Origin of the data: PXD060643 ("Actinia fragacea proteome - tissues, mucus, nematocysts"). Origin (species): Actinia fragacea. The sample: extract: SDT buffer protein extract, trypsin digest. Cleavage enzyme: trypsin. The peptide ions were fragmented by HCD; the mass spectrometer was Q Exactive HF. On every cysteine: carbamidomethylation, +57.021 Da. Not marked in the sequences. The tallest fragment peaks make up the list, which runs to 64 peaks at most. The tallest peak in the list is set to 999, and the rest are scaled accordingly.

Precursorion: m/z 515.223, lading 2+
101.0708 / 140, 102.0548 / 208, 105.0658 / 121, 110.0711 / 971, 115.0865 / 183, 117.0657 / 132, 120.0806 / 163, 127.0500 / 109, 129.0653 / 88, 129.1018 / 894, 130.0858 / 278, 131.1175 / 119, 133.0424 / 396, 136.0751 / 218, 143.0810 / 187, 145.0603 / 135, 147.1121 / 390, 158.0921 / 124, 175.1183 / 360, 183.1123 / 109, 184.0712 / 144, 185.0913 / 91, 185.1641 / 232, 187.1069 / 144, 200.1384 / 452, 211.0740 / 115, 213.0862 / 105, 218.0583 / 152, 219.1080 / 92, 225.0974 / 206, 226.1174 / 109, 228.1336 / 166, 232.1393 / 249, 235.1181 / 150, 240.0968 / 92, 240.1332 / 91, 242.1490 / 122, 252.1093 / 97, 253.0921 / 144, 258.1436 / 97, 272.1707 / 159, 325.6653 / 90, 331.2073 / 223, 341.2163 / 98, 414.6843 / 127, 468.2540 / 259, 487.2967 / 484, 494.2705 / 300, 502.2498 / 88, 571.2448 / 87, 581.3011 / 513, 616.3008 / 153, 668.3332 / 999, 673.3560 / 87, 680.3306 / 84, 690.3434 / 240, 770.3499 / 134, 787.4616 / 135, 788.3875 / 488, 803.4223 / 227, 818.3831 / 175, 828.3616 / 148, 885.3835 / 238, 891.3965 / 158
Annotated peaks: 175.12 y1 +R, 232.14 y2 +G, 331.21 y3 +V, 494.27 y4 +Y, 581.30 y5 +S, 668.33 y6 +S, 828.36 y7 +C, 414.68 y7^2, 885.38 y8 +G, 145.06 b2 +GS, 158.09 y1-NH3, 325.67 y6-H2O^2, 127.05 b2-H2O, 184.07 b3-H2O, 117.07 a2, 133.04 immonium C(cam), 136.08 immonium Y
Call: GSGCSSYVGR
Certainty: 99%
Molecular formula: C40H64N14O16S | Intensity explained: 32% | Cleavages seen: 8 of 9 | Neutral mass: 1028.431 Da | Peptide ends: one end was not made by the enzyme